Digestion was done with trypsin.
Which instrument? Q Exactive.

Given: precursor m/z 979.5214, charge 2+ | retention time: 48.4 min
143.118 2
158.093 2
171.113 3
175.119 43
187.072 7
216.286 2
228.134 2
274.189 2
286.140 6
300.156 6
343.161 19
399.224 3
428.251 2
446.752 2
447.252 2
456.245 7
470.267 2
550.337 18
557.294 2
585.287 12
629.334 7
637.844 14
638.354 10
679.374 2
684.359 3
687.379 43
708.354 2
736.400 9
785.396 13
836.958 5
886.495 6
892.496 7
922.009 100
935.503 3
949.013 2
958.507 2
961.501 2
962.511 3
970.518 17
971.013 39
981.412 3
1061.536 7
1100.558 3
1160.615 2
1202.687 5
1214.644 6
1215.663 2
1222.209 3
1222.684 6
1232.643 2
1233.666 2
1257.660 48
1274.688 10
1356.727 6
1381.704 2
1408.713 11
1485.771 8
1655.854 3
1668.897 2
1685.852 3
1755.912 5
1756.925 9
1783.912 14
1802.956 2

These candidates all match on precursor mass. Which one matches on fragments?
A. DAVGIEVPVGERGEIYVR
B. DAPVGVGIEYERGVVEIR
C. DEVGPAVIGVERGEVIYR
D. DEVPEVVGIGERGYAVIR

A fits best. Matched b and y ions stand at 20 for A, 5 for B, 8 for C and 3 for D.

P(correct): 99%
Explained peaks: 175.119 (y1); 274.189 (y2); 550.337 (y4); 679.374 (y5); 736.400 (y6); 892.496 (y7); 1274.688 (y11); 637.844 (y11 2+); 687.379 (y12 2+); 836.958 (y15 2+); 886.495 (y16 2+); 922.009 (y17 2+); 187.072 (b2); 286.140 (b3); 343.161 (b4); 456.245 (b5); 585.287 (b6); 684.359 (b7); 1408.713 (b14); 1783.912 (b17); 158.093 (y1-NH3); 1061.536 (y9-NH3); 1160.615 (y10-NH3); 1257.660 (y11-NH3); 629.334 (y11-NH3 2+); 1356.727 (y12-NH3); 1485.771 (y13-NH3); 1655.854 (y15-NH3); 428.251 (a5); 557.294 (a6); 970.518 (precursor-H2O 2+); 971.013 (precursor-NH3 2+); 143.118 (int(AV-CO)); 171.113 (int(AV)); 228.134 (int(AVG)); 300.156 (int(GIE)); 399.224 (int(VGIE))